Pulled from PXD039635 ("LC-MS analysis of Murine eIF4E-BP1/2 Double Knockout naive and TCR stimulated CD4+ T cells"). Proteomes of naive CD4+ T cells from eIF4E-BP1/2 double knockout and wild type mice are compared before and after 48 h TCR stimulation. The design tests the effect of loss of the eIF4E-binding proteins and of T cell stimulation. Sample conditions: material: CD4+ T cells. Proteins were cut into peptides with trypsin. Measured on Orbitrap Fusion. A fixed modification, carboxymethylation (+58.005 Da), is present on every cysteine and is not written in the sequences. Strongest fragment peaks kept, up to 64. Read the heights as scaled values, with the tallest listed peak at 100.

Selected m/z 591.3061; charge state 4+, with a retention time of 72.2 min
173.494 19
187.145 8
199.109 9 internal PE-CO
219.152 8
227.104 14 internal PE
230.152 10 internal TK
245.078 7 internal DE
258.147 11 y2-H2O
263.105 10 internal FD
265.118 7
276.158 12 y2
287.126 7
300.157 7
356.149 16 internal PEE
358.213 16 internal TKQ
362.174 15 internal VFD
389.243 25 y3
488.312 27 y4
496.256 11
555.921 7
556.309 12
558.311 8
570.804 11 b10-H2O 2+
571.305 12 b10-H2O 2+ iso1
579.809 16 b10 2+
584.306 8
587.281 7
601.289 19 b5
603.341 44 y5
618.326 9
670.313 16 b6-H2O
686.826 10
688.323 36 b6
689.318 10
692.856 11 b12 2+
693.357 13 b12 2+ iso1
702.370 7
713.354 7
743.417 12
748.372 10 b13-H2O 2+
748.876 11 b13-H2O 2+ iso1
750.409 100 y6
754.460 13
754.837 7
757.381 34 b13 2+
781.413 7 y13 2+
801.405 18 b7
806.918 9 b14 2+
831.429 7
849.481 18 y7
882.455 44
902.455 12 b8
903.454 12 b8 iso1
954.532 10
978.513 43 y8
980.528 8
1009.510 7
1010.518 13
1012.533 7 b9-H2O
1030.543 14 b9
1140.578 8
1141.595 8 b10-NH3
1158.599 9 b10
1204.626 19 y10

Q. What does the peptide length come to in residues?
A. Length: 20 residues.

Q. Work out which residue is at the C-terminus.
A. K, that is, lysine.

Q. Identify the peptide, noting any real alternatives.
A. KLDEDSLTKQPEEVFDVLEK (99%)

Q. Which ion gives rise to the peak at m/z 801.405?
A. The peak at m/z 801.405 comes from b7, that is, the first 7 residues (KLDEDSL), charge 1+.

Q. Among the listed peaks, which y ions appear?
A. y2, y3, y4, y5, y6, y7, y8, y10 and y13.

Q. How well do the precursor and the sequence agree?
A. The computed m/z is 591.3061; the error is therefore +0.1 ppm.